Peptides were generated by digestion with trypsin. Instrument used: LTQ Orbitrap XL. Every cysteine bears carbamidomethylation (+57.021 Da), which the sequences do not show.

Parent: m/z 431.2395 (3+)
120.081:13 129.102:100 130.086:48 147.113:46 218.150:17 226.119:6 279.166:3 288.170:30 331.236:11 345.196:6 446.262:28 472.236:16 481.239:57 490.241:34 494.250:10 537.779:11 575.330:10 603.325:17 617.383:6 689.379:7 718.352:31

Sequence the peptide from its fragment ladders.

The precursor ion (m/z 431.2395, charge 3+) has a neutral mass of 1290.697 Da.

y series | from C-terminus | start H2O + H+ (19.018):
y1 147.113: +128.095 = K
y2 218.150: +71.037 = A
y3 331.236: +113.086 = L/I
y4 446.262: +115.026 = D
y6 689.379: +243.117 = possibly D + K, or G + W, or R + S
Delta (MH+ - last y): 602.32 = a gap (residues unknown)

The b series goes from the N-terminus, and its starting value is a proton (1.007):
b? 490.241: +489.234 = a gap (residues unknown)
b? 603.325: +113.084 = L/I
b? 718.352: +115.027 = D

Joining the ladders at b 718.352 and y 446.262: 128.10 = K

From these steps alone: <gap 489.234>LDKDLAK. Read L as L or I.

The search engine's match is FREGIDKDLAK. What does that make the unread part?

The gap of 489.234 is FREG, calculated 489.234.
The peptide's calculated mass is 1290.693 Da.

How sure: high
Peaks accounted for:
| m/z | ion |
|---|---|
| 147.113 | y1 |
| 218.150 | y2 |
| 331.236 | y3 |
| 446.262 | y4 |
| 689.379 | y6 |
| 345.196 | y6++ |
| 490.241 | b4 |
| 603.325 | b5 |
| 718.352 | b6 |
| 481.239 | b8++ |
| 537.779 | b9++ |
| 129.102 | y1-H2O |
| 130.086 | y1-NH3 |
| 279.166 | y5-NH3++ |
| 472.236 | b4-H2O |
| 575.330 | a5 |
| 120.081 | immonium F |